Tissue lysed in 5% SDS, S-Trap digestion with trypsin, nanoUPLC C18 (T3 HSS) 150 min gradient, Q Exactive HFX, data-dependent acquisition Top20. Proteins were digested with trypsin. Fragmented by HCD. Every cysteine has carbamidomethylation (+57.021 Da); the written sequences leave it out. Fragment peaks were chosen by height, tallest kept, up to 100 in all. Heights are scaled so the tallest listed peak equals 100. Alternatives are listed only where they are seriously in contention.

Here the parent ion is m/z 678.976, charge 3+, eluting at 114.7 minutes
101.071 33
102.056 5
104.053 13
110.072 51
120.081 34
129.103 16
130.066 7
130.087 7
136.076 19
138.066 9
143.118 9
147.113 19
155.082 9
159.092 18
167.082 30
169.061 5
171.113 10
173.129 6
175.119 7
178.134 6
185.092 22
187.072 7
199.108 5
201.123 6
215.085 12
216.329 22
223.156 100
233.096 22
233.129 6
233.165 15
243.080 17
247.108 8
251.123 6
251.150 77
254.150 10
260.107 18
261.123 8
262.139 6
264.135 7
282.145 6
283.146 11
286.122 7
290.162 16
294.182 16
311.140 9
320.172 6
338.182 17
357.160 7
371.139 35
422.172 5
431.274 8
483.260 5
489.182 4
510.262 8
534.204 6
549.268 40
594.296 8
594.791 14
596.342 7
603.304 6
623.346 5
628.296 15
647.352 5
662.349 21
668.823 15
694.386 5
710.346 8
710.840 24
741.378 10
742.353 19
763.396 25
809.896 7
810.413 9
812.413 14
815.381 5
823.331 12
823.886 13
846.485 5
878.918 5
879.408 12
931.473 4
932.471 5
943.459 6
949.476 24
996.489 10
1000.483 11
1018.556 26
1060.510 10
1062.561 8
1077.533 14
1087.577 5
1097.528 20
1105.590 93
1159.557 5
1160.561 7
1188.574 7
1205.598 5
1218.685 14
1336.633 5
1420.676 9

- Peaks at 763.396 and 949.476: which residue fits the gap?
  The spacing of 186.080 matches tryptophan (W), whose residue mass is 186.079.

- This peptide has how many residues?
  Length: 16 residues.

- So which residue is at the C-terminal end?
  K (lysine).

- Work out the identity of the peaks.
  - y1, 147.113
- y2, 262.139
- y6, 662.349
- y7, 763.396
- y8, 949.476
- y9, 1077.533
- y10, 1205.598
- y10^2+, 603.304
- y11, 1336.633
- y11^2+, 668.823
- y12^2+, 742.353
- y13^2+, 823.886
- y1-H2O, 129.103
- y1-NH3, 130.087
- y8-H2O, 931.473
- y9-NH3, 1060.510
- y10-NH3, 1188.574
- y10-H2O^2+, 594.296
- y10-NH3^2+, 594.791
- y13-NH3^2+, 815.381
- y14-H2O^2+, 878.918
- y14-NH3^2+, 879.408
- b2-H2O, 243.080
- b3-H2O, 371.139
- b4-H2O, 534.204
- a1, 102.056
- a2, 233.096
- imm. Q, 101.071
- imm. M, 104.053
- imm. F, 120.081
- imm. Y, 136.076
- imm. W, 159.092
- y8-H2O isotope, 932.471

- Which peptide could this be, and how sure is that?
  EMQYFMQQWTGTNKDK (99%)
Probable second peptide in the scan: HISPVQALSEFK/2 at m/z 678.37, with b2 251.150, y2 294.182, b3 338.182, y5 623.346, b8 846.485, y9 1018.556, b10 1062.561, y10 1105.590